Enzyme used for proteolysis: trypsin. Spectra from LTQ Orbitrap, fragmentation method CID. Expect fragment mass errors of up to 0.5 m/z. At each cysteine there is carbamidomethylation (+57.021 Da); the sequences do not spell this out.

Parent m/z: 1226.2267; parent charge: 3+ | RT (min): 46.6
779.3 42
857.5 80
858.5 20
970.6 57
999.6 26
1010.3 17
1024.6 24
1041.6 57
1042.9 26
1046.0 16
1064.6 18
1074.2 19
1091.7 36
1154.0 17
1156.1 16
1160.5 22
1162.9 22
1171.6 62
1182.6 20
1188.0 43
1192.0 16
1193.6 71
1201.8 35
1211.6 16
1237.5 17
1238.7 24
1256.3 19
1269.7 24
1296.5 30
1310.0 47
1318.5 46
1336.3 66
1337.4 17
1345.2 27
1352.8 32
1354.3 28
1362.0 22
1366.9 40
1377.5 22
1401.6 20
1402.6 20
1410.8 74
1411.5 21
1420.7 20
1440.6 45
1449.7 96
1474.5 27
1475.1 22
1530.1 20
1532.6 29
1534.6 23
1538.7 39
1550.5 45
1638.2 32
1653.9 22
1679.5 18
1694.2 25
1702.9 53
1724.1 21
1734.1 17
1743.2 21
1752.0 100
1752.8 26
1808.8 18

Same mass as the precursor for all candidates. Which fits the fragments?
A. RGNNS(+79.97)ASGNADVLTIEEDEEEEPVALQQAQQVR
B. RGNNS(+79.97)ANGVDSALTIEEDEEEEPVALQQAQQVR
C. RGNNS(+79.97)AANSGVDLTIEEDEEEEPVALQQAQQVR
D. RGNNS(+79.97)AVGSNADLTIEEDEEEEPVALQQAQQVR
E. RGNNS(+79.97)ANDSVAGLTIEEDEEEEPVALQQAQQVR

Chosen: D (RGNNS(+79.97)AVGSNADLTIEEDEEEEPVALQQAQQVR). How many b and y ions does each candidate match? 20 for A, 20 for B, 20 for C, 24 for D and 21 for E.

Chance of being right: 0.90
Labelled peaks: b7+ at 779.3 | y7+ at 857.5 | y7+ iso1 at 858.5 | y8+ at 970.6 | y17++ at 999.6 | y9-NH3+ at 1024.6 | y9+ at 1041.6 | b20++ at 1091.7 | b21++ at 1156.1 | precursor-H3PO4+++ at 1193.6 | b22-H2O++ at 1211.6 | y11+ at 1237.5 | b13-H3PO4+ at 1238.7 | b24++ at 1318.5 | b25-H2O++ at 1345.2 | b25++ at 1354.3 | b26-H3PO4++ at 1362.0 | y12+ at 1366.9 | y24++ at 1377.5 | b26-H2O++ at 1401.6 | b26++ at 1410.8 | b14-NH3+ at 1420.7 | y26++ at 1449.7 | y28++ at 1534.6 | b28++ at 1538.7 | b15+ at 1550.5 | b30++ at 1638.2 | b32++ at 1752.0 | b17+ at 1808.8